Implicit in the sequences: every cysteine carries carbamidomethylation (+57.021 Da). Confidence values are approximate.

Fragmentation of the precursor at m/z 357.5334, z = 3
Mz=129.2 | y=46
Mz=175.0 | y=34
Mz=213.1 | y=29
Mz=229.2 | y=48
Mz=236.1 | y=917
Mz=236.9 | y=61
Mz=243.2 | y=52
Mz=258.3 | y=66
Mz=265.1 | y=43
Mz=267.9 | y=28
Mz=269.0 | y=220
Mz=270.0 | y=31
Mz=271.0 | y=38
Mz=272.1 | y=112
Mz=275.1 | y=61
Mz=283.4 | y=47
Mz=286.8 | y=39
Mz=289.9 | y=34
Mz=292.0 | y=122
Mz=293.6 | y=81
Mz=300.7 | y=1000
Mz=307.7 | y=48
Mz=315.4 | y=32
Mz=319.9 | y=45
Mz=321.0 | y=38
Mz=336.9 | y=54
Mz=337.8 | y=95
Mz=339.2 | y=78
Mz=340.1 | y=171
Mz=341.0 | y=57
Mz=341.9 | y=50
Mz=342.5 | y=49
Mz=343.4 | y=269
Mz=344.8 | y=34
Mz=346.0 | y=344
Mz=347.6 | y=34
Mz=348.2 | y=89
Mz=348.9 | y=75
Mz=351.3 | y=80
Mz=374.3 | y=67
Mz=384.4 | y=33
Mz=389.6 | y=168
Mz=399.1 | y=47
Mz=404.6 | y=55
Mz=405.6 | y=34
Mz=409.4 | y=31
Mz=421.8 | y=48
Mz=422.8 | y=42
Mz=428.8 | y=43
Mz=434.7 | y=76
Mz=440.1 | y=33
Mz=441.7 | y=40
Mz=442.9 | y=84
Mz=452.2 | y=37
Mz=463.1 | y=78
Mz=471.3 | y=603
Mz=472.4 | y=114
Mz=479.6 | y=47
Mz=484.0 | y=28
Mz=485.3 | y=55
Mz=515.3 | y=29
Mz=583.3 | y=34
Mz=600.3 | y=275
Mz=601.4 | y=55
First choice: [+43.0058]-VAEKEPINK (confidence 85%)
Calculated monoisotopic mass: 1069.5768 Da
Error: +1.5 ppm
Matched intensity: 44%
Cleavages seen: 1 of 8
From protein: Active breakpoint cluster region-related protein (Abr, Q5SSL4)
Organism: Mus musculus
Observed mass: 1069.578 Da
Residues whose order the peaks leave open: V1-P6, I7-K9
Peak assignments: 236.1 [y4²⁺ or b4²⁺], 300.7 [y5²⁺ or b5²⁺], 340.1 [b6-H2O²⁺], 374.3 [y3], 471.3 [y4 or b4], 600.3 [b5 or y5]

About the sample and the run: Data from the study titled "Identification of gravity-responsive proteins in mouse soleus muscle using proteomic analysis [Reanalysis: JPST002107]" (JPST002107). Organism: Mus musculus. Proteolysis was carried out with trypsin. The measurements used LTQ Orbitrap Elite as the mass spectrometer and CID for fragmentation. MS2 resolution: low (0.5 m/z tolerance).